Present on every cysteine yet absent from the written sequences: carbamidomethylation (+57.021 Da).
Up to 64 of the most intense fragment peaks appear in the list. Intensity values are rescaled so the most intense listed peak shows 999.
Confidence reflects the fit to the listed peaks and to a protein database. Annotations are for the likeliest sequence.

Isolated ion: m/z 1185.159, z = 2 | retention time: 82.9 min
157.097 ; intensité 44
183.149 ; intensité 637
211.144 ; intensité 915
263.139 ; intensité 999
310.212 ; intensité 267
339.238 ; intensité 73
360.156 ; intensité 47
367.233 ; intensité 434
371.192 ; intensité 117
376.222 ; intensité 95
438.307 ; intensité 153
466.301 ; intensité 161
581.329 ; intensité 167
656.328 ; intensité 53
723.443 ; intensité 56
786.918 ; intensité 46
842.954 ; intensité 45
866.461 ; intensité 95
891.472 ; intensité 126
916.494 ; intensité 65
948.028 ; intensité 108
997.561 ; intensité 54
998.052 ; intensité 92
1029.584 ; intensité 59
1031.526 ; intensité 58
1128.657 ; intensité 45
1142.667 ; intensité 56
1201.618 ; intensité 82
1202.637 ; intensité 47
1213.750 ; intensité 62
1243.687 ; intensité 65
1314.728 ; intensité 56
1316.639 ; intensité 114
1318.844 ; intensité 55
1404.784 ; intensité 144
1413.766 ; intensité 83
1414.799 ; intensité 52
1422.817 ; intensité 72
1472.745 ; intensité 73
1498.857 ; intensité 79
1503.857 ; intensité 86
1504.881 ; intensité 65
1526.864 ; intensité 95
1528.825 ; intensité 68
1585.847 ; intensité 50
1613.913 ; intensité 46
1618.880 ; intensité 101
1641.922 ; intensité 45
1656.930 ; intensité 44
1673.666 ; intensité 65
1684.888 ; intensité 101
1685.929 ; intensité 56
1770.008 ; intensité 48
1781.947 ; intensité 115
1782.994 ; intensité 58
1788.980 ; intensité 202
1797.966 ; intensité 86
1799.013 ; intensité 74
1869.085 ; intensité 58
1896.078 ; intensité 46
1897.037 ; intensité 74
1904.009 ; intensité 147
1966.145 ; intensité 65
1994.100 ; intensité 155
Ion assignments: 263.139 (y2) | 376.222 (y3) | 1404.784 (y12) | 1503.857 (y13) | 1618.880 (y14) | 1788.980 (y16) | 1904.009 (y17) | 211.144 (b2) | 310.212 (b3) | 367.233 (b4) | 466.301 (b5) | 581.329 (b6) | 866.461 (b9) | 1781.947 (b17) | 891.472 (b17++) | 1994.100 (b19) | 997.561 (b19++) | 183.149 (a2) | 339.238 (a4) | 438.307 (a5) | 157.097 (internal VG) | 360.156 (internal PFD) | 371.192 (internal VGVN(deam))
Assignment: PLVGVN(deam)GLDVTSLRPFDLVIPF
Match confidence: 0.99
Mods: deamidation on N6; Formula: C112H177N25O31; Intensity explained: 67%; Protein match: Filamin-A (FLNA, P21333); Location: 1776-1797; Taxon: Homo sapiens

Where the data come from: Sample origin: Homo sapiens. Recorded for this sample: clinical group: histologically normal; time: adult; material: rectum; extract: SDS-PAGE gel protein fractionation; method: gel fractionation, LTQ Orbitrap Elite; fraction: 12. Fragment ions were generated by HCD.